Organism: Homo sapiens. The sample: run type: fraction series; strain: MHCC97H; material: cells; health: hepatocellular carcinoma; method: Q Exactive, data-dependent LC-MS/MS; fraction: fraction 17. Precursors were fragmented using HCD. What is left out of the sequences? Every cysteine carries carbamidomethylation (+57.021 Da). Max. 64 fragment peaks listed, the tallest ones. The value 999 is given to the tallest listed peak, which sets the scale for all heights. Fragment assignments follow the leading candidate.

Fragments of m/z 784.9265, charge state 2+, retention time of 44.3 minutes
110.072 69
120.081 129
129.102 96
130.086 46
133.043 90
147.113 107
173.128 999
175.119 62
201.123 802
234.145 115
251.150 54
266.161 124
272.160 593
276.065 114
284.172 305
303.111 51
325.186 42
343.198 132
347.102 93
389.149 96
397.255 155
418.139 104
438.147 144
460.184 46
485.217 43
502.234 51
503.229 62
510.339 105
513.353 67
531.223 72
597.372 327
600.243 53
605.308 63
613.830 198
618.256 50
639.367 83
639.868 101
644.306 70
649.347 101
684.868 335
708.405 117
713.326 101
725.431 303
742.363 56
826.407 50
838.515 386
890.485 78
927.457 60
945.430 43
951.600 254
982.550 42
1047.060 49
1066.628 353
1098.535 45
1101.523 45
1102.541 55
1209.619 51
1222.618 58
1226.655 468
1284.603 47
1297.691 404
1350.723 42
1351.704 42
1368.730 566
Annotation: 147.113 y1 | 284.172 y2 | 397.255 y3 | 510.339 y4 | 597.372 y5 | 725.431 y6 | 838.515 y7 | 951.600 y8 | 1066.628 y9 | 1226.655 y10 | 613.830 y10++ | 1297.691 y11 | 649.347 y11++ | 1368.730 y12 | 684.868 y12++ | 201.123 b2 | 272.160 b3 | 343.198 b4 | 503.229 b5 | 618.256 b6 | 129.102 y1-H2O | 130.086 y1-NH3 | 266.161 y2-H2O | 708.405 y6-NH3 | 1209.619 y10-NH3 | 1350.723 y12-H2O | 1351.704 y12-NH3 | 325.186 b4-H2O | 485.217 b5-H2O | 600.243 b6-H2O | 713.326 b7-H2O | 826.407 b8-H2O | 173.128 a2 | 251.150 int(LH) | 276.065 int(CD) | 303.111 int(AAC) | 347.102 int(ACD) | 389.149 int(CDL) | 418.139 int(AACD) | 460.184 int(ACDL) | 502.234 int(CDLL) | 110.072 imm. H | 133.043 imm. C(cam)
Candidate: TVAACDLLQSLLHK - 99%
Precursor mass error: -0.5 ppm; Intensity explained: 85%; From protein: Serine/threonine-protein kinase Sgk2 (SGK2, Q9HBY8); Position in protein: 258-271; Order taken from the database: T1-V2